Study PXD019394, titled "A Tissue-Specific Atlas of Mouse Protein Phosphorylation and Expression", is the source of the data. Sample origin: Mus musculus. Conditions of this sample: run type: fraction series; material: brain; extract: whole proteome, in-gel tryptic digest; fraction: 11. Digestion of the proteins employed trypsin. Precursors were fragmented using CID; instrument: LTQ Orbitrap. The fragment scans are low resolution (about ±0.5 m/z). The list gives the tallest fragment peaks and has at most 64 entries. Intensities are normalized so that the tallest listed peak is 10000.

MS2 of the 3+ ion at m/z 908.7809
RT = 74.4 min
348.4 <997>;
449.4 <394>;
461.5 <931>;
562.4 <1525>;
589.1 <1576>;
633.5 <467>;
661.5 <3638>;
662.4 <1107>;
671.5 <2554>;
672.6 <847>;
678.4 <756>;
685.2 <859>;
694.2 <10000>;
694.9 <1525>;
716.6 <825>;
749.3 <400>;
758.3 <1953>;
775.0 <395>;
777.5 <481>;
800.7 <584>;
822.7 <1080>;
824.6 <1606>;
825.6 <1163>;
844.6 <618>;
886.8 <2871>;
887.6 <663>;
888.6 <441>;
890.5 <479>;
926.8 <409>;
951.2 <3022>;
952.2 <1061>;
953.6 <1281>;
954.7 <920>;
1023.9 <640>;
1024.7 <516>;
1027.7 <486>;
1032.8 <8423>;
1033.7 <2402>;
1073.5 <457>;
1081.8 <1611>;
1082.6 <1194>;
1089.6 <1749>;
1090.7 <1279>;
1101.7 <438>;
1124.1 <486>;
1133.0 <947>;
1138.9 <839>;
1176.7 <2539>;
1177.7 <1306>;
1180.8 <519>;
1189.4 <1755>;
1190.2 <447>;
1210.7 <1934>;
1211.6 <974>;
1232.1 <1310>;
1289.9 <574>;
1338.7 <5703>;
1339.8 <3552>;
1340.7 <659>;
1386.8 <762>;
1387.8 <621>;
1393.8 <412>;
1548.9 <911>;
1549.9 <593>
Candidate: YVWLVYEQEQPLSC[Propionamide]DEPILSNK
Confidence: 70%
Not ruled out: nothing close
Precursor neutral mass: 2723.321 Da
Annotation:
348.4 <997> "y3";
449.4 <394> "b3";
461.5 <931> "y4";
562.4 <1525> "b4";
589.1 <1576> "y10 2+";
633.5 <467> "a5";
661.5 <3638> "b5";
662.4 <1107> "b5 isotope";
671.5 <2554> "y6";
672.6 <847> "y6 isotope";
678.4 <756> "unassigned";
685.2 <859> "unassigned";
694.2 <10000> "y12 2+";
694.9 <1525> "unassigned";
716.6 <825> "unassigned";
749.3 <400> "unassigned";
758.3 <1953> "y13 2+";
775.0 <395> "b12 2+";
777.5 <481> "unassigned";
800.7 <584> "y7";
822.7 <1080> "y14 2+";
824.6 <1606> "b6";
825.6 <1163> "unassigned";
844.6 <618> "unassigned";
886.8 <2871> "y15 2+";
887.6 <663> "unassigned";
888.6 <441> "unassigned";
890.5 <479> "unassigned";
926.8 <409> "unassigned";
951.2 <3022> "y16 2+";
952.2 <1061> "unassigned";
953.6 <1281> "b7";
954.7 <920> "b7 isotope";
1023.9 <640> "unassigned";
1024.7 <516> "unassigned";
1027.7 <486> "b16 2+";
1032.8 <8423> "y17 2+";
1033.7 <2402> "unassigned";
1073.5 <457> "unassigned";
1081.8 <1611> "b8";
1082.6 <1194> "b8 isotope";
1089.6 <1749> "y9";
1090.7 <1279> "y9 isotope";
1101.7 <438> "unassigned";
1124.1 <486> "unassigned";
1133.0 <947> "b18 2+";
1138.9 <839> "y19 2+";
1176.7 <2539> "y10";
1177.7 <1306> "y10 isotope";
1180.8 <519> "unassigned";
1189.4 <1755> "b19 2+";
1190.2 <447> "unassigned";
1210.7 <1934> "b9";
1211.6 <974> "b9 isotope";
1232.1 <1310> "unassigned";
1289.9 <574> "b21 2+";
1338.7 <5703> "b10";
1339.8 <3552> "b10 isotope";
1340.7 <659> "unassigned";
1386.8 <762> "y12";
1387.8 <621> "y12 isotope";
1393.8 <412> "unassigned";
1548.9 <911> "b12";
1549.9 <593> "b12 isotope"